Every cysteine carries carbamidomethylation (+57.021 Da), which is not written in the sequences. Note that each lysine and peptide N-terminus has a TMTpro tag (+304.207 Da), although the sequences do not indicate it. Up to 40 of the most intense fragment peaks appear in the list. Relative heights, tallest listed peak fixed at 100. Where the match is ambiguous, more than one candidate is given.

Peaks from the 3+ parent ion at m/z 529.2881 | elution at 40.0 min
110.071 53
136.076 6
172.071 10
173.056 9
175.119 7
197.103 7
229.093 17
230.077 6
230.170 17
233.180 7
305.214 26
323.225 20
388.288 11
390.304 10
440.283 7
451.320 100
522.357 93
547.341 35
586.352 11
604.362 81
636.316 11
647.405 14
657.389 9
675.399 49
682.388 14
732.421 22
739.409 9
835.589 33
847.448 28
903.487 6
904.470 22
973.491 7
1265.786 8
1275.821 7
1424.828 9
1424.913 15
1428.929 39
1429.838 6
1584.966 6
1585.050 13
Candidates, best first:
#1 LEGAGDGCAK (confidence 99%)
Theoretical neutral mass: 1584.8427 Da
Mass error: -0.1 ppm
Cleavages seen: 8 of 9
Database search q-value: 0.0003
From protein: Adducin 1 (Add1, A0ABK0LRD9)
Organism: Rattus norvegicus
Order not fixed by the main ion series: L1-E2
Peak identities: 173.056: GD internal, 230.077: GDG internal, 305.214: cleaved tag, 390.304: a1, 451.320: y1, 522.357: y2, 547.341: b2, 586.352: b3-H2O, 604.362: b3, 647.405: a4, 657.389: b4-H2O, 675.399: b4, 682.388: y3, 732.421: b5, 739.409: y4, 847.448: b6, 904.470: b7

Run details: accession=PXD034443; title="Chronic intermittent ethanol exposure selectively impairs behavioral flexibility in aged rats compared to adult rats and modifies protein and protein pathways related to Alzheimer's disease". Origin (species): Rattus norvegicus. The sample: material: hippocampus; time: young adult (8 weeks old at start); tmt mix: ethanol gavage and water gavage rats; fraction: 21. The digest was prepared with trypsin. The experiment used Q Exactive HF as its mass spectrometer.